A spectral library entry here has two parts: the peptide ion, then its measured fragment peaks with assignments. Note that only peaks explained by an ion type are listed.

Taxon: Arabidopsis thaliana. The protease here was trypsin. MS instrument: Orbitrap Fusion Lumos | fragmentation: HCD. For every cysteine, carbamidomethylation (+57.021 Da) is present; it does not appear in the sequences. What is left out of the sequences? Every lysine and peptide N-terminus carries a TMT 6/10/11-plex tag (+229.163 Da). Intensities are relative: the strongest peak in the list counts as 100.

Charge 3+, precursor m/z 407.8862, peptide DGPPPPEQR
112.087 2 immonium R-NH3
158.093 3 y1-NH3
175.119 13 y1
227.103 3 int. PE
230.171 16 intact tag
286.152 3 y2-NH3
303.178 12 y2
345.198 19 b1
374.225 7 a2
402.220 100 b2
471.278 5 a3
499.273 12 b3
512.247 3 y4-NH3
529.274 23 y4
609.301 2 y5-NH3
626.326 15 y5
Confidence in the match: very high, 99%

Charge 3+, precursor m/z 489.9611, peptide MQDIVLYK
136.076 14 immonium Y
230.170 44 intact tag
361.211 8 b1
376.276 79 y1
539.340 66 y2
604.297 100 b3
652.424 38 y3
689.386 4 a4
717.381 51 b4
751.493 9 y4
816.450 29 b5
929.534 3 b6
Confidence in the match: very high, 99%

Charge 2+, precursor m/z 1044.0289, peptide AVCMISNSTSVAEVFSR
175.119 38 y1
230.170 90 intact tag
245.124 11 y2-NH3
273.212 45 a1
301.208 100 b1
372.282 27 a2
400.277 62 b2
409.223 15 y3
508.288 43 y4
532.313 23 a3
560.307 62 b3
663.353 26 a4
691.349 71 b4
708.370 16 y6
776.433 19 a5
804.434 46 b5
891.464 16 b6
1035.026 22 p-H2O++
1196.592 18 y11
1262.605 16 b10-H2O
1280.610 21 b10
1283.628 87 y12
1396.707 37 y13
1527.754 24 y14
1687.779 38 y15
1786.852 23 y16
Confidence in the match: very high, 99%